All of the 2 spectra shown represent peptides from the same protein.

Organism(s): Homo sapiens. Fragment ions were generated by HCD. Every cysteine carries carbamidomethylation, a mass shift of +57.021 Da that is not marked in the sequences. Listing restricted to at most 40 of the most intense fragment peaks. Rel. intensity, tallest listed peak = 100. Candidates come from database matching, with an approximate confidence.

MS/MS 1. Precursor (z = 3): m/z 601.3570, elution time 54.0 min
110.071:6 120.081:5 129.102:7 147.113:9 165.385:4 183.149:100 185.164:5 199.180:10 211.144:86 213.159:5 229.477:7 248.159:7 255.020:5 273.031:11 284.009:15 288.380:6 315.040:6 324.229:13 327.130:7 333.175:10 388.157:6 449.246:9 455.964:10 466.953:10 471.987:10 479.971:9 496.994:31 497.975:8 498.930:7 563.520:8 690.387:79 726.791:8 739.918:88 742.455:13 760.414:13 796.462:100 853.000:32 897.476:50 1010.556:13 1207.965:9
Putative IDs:
#1 PLIVGAQLIHADKLGEK - confident
Fragment annotation:
110.071 → imm(H)
129.102 → y(1)-H2O
147.113 → y(1)
183.149 → a(2)
185.164 → internal IV-CO
211.144 → b(2)
213.159 → internal IV
324.229 → b(3)
333.175 → y(3)
449.246 → y(8)(2+)
690.387 → y(13)(2+)
739.918 → y(14)(2+)
760.414 → y(7)
796.462 → y(15)(2+)
853.000 → y(16)(2+)
897.476 → y(8)
1010.556 → y(9)

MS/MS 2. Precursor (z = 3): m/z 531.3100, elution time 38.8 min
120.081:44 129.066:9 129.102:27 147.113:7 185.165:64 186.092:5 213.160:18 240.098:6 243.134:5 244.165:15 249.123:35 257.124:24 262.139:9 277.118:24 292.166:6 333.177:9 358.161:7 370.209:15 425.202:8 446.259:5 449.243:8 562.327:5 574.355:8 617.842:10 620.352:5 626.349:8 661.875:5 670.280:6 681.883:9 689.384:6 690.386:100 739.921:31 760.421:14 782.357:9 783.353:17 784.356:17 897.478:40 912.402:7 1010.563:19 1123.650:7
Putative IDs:
#1 IVGAQLIHADKLGEK - confident
Fragment annotation:
129.066 → internal GA
129.102 → y(1)-H2O
147.113 → y(1)
185.165 → a(2)
213.160 → b(2)
257.124 → internal GAQ
333.177 → y(3)
370.209 → internal GAQL
446.259 → y(4)
449.243 → y(8)(2+)
562.327 → y(10)(2+)
574.355 → y(5)
617.842 → y(11)-NH3(2+)
661.875 → y(12)(2+)
689.384 → y(6)
690.386 → y(13)(2+)
739.921 → y(14)(2+)
760.421 → y(7)
897.478 → y(8)
1010.563 → y(9)
1123.650 → y(10)

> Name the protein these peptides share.
Heterochromatin protein 1-binding protein 3 (HP1BP3, Q5SSJ5).

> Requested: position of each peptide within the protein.
PLIVGAQLIHADKLGEK (17-33), IVGAQLIHADKLGEK (19-33).

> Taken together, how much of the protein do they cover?
Sequence coverage is 3% (17 of 553 residues).